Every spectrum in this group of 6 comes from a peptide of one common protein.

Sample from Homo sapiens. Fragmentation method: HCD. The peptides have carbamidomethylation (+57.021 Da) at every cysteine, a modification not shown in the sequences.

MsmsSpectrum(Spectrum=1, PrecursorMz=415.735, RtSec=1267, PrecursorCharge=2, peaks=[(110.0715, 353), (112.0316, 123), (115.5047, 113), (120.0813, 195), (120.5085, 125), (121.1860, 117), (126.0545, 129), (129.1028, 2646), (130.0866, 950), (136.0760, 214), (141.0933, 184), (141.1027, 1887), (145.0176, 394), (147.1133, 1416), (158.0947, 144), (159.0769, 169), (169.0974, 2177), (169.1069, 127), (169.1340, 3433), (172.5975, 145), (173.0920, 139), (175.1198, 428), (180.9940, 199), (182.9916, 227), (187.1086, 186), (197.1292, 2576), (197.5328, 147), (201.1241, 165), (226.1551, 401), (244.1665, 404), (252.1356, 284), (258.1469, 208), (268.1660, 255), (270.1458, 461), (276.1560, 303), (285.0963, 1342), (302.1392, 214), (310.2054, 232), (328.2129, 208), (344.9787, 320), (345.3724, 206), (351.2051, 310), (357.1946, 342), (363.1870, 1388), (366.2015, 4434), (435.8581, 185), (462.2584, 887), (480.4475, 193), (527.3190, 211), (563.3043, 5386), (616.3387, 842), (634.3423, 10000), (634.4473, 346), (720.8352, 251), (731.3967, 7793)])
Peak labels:
y_1-H2O	129.1028
y_1-NH3	130.0866
internal PA-CO	141.1027
y_1	147.1133
internal PA	169.0974
a_2	169.1340
internal AT	173.0920
internal VS	187.1086
b_2	197.1292
internal TV	201.1241
internal PAT-H2O	252.1356
y_2-H2O	258.1469
b_3	268.1660
internal PAT	270.1458
y_2	276.1560
b_4-H2O	351.2051
y_7-H2O^2	357.1946
y_3	363.1870
y_7^2	366.2015
y_4	462.2584
y_5	563.3043
y_6	634.3423
y_7	731.3967
Putative peptide: VPATVSEK (0.99)

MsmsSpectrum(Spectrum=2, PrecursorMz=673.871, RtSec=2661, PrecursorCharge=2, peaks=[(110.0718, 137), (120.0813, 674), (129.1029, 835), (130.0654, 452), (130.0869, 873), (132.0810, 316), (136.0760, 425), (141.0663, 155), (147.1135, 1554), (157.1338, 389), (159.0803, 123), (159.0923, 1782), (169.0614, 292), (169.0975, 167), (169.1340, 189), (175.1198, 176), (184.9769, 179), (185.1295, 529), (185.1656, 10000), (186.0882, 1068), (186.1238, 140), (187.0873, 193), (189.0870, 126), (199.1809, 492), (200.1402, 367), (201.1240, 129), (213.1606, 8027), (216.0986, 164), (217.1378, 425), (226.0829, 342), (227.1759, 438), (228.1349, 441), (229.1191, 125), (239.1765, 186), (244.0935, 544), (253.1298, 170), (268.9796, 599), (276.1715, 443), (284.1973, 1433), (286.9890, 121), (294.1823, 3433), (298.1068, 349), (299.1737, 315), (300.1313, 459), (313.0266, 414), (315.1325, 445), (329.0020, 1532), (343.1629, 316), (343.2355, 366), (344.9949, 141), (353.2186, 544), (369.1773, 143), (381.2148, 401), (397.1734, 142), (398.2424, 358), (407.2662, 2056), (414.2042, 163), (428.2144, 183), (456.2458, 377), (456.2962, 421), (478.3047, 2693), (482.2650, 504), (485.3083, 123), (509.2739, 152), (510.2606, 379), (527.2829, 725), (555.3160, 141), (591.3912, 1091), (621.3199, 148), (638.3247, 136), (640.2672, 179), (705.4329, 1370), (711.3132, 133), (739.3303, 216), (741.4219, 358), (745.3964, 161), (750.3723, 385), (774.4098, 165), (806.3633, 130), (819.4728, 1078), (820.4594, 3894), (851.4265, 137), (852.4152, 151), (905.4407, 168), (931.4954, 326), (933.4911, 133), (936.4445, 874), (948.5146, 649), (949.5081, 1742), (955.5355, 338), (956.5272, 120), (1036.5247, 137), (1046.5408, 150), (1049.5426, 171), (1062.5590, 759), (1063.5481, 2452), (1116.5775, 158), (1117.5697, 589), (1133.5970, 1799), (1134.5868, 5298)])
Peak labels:
F immonium	120.0813
y_1-H2O	129.1029
y_1-NH3	130.0869
y_1	147.1135
internal LA-CO	157.1338
internal LA	185.1295
a_2	185.1656
internal AN	186.0882
internal NI-CO	200.1402
b_2	213.1606
internal NE-CO	216.0986
internal NE-H2O	226.0829
internal NI	228.1349
internal NE	244.0935
y_2-H2O	276.1715
b_3	284.1973
y_2	294.1823
internal LAN	299.1737
internal ANE	315.1325
internal N(deam)NI	343.1629
y_6^2	353.2186
b_4-NH3	381.2148
b_4	398.2424
y_3	407.2662
internal LANE	428.2144
y_4	478.3047
b_5-H2O	509.2739
b_5-NH3	510.2606
b_5	527.2829
y_5	591.3912
y_6	705.4329
b_7-NH3	739.3303
y_7	820.4594
b_8-H2O	851.4265
b_8-NH3	852.4152
y_8-H2O	931.4954
y_8	949.5081
b_10-NH3	1036.5247
y_9	1063.5481
y_10-H2O	1116.5775
y_10-NH3	1117.5697
y_10	1134.5868
Putative peptide: VLANEN(deam)NIALFK (0.98)

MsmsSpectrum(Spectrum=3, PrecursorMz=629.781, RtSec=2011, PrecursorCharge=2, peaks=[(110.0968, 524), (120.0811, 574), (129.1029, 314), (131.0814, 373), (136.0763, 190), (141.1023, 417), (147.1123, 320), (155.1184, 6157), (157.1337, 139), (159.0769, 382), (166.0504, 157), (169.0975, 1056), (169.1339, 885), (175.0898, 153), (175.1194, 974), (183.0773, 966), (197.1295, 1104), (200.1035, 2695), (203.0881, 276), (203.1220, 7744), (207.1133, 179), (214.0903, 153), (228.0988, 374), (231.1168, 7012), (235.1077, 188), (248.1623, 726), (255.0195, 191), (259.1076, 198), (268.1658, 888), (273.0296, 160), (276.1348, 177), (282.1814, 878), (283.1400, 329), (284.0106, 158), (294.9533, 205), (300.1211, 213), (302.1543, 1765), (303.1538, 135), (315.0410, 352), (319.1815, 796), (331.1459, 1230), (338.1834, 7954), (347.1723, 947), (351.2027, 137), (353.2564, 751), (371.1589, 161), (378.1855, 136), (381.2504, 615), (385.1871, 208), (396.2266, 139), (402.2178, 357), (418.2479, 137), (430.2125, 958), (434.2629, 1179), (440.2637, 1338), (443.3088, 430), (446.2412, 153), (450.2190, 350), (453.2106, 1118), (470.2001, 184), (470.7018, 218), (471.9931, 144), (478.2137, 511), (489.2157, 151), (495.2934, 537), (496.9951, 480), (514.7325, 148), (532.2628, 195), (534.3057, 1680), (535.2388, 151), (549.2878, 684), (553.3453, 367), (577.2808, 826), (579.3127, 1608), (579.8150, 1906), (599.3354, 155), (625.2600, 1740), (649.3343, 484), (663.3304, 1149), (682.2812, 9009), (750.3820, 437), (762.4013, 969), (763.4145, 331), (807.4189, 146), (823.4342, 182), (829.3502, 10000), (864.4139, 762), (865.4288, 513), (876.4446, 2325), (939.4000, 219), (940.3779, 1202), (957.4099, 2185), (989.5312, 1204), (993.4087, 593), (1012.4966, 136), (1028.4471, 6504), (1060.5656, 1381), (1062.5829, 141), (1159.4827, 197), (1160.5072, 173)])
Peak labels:
F immonium	120.0811
Y immonium	136.0763
y_1	175.1194
internal AQ	200.1035
a_2	203.1220
b_2	231.1168
internal QF	276.1348
b_3	302.1543
internal MAQ	331.1459
y_2	338.1834
internal AQF	347.1723
a_4	402.2178
b_4	430.2125
y_3	453.2106
y_8-H2O^2	470.2001
y_8-H2O^2 13C	470.7018
internal MAQF	478.2137
y_9^2	514.7325
a_5	549.2878
b_5	577.2808
y_5	625.2600
y_6	682.2812
y_7	829.3502
y_8-H2O	939.4000
y_8-NH3	940.3779
y_8	957.4099
y_9	1028.4471
y_10	1159.4827
Putative peptide: VMAQFGGDDYR (0.99)

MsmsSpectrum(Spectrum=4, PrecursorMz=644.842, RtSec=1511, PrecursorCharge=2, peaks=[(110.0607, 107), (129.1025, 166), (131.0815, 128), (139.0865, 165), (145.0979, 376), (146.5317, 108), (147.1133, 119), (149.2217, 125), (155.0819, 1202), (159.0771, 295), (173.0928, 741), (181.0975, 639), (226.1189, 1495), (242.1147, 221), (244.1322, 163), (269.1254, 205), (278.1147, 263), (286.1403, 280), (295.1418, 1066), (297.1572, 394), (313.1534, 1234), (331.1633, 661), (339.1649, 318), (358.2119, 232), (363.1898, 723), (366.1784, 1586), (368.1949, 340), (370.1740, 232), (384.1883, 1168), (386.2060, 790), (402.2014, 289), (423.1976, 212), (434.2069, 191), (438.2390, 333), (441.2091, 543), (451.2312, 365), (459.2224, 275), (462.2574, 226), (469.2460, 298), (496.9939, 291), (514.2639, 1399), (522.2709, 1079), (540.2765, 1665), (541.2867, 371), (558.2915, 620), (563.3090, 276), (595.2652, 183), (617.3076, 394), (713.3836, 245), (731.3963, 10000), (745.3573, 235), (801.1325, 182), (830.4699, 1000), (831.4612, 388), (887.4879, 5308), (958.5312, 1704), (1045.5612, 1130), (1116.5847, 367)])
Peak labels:
y_1-H2O	129.1025
internal AS-CO	131.0815
a_2	145.0979
y_1	147.1133
b_2-H2O	155.0819
internal AS	159.0771
b_2	173.0928
b_3-H2O	226.1189
b_3	244.1322
b_4-H2O	313.1534
b_4	331.1633
y_3	363.1898
b_5-H2O	384.1883
b_5	402.2014
b_6-H2O	441.2091
b_6	459.2224
y_4	462.2574
b_7-H2O	540.2765
b_7	558.2915
y_5	563.3090
y_7-H2O	713.3836
y_7	731.3963
y_8	830.4699
y_9	887.4879
y_10	958.5312
y_11	1045.5612
y_12	1116.5847
Putative peptide: ATASAGVPATVSEK (0.99)

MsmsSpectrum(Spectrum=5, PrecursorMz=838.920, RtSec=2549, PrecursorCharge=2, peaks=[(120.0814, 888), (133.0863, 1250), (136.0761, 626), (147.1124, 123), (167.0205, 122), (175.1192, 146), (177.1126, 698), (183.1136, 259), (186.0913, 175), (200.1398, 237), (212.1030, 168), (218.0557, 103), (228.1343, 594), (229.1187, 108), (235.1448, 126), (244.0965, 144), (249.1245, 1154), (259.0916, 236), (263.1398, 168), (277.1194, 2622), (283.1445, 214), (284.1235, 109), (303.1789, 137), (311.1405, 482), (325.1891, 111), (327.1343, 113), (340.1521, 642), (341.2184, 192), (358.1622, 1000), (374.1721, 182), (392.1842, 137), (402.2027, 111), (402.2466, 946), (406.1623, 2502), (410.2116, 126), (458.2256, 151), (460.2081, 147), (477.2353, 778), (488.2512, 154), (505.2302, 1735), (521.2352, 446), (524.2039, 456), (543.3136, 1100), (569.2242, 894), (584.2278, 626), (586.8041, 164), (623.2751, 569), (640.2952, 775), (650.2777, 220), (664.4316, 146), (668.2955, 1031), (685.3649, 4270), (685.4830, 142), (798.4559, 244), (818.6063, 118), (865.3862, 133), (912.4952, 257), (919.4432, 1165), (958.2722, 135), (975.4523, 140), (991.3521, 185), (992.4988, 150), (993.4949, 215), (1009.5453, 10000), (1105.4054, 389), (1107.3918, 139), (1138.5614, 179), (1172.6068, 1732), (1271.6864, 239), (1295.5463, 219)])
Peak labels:
F immonium	120.0814
Y immonium	136.0761
y_1	175.1192
internal NL-CO	200.1398
internal PN	212.1030
internal NL	228.1343
internal EV	229.1187
internal VY-CO	235.1448
a_2	249.1245
internal EE	259.0916
internal VY	263.1398
b_2	277.1194
internal PAD	284.1235
y_2	303.1789
internal PNL	325.1891
internal EEV-H2O	340.1521
internal EEV	358.1622
internal EVY-H2O	374.1721
internal EVY	392.1842
y_3	402.2466
b_3	406.1623
a_4	477.2353
internal YPNL	488.2512
b_4	505.2302
y_10^2	586.8041
a_5	640.2952
b_5-H2O	650.2777
b_5	668.2955
y_6	685.3649
y_7	798.4559
y_8	912.4952
b_8-NH3	975.4523
y_9	1009.5453
y_10	1172.6068
y_11	1271.6864
Putative peptide: FEEVYPNLPADVQR (0.99)

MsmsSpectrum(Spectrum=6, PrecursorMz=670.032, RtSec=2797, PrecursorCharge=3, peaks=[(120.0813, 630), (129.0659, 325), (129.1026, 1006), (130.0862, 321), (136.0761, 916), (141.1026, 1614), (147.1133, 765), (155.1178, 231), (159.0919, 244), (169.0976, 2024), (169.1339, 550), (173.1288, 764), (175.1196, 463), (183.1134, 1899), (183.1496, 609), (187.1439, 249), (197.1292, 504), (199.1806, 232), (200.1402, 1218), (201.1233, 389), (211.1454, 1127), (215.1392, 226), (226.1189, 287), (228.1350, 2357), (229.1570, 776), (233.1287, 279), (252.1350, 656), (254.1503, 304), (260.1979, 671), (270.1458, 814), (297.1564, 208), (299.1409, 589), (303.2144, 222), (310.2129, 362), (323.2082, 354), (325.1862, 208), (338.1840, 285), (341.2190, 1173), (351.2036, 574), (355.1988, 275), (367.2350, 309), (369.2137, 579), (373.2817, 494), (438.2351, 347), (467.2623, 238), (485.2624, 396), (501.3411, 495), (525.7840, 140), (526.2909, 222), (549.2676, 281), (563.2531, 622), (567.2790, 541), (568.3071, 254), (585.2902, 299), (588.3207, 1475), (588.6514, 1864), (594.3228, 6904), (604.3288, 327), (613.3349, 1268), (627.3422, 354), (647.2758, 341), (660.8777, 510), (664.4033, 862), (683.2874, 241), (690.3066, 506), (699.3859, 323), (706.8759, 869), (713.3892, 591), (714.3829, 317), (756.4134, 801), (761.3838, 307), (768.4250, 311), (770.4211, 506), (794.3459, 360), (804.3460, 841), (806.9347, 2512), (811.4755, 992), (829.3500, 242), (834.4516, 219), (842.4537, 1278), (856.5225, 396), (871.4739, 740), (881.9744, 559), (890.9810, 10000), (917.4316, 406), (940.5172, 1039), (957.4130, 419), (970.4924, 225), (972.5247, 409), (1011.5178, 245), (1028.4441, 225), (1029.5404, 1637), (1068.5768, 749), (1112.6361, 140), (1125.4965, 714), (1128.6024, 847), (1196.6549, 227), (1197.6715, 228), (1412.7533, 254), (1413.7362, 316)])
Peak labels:
F immonium	120.0813
b_2	129.0659
y_1-H2O	129.1026
y_1-NH3	130.0862
Y immonium	136.0761
y_1	147.1133
y_3^2	187.1439
a_3	200.1402
b_3	228.1350
internal PAT-H2O	252.1350
internal GVP	254.1503
y_2	260.1979
internal PAT	270.1458
b_4	325.1862
internal VPAT	369.2137
y_3	373.2817
y_4	501.3411
b_11-H2O^2	525.7840
internal PATVSE	585.2902
y_15^3	594.3228
y_16^3	627.3422
y_5	664.4033
y_11^2	706.8759
y_12^2	756.4134
y_13^2	806.9347
y_6	811.4755
y_14^2	842.4537
y_15-H2O^2	881.9744
y_15^2	890.9810
b_10	940.5172
b_11	1068.5768
y_9	1196.6549
y_11	1412.7533
Putative peptide: AGVPATVSEKQEFYQLLK (0.99)

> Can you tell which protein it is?
Ran-binding protein 6 (RANBP6, O60518).

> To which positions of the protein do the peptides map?
ATASAGVPATVSEK (3-16), AGVPATVSEKQEFYQLLK (7-24), VPATVSEK (9-16), FEEVYPNLPADVQR (82-95), VLANENNIALFK (209-220), VMAQFGGDDYR (939-949).

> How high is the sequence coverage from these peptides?
59 out of 1105 residues (5%).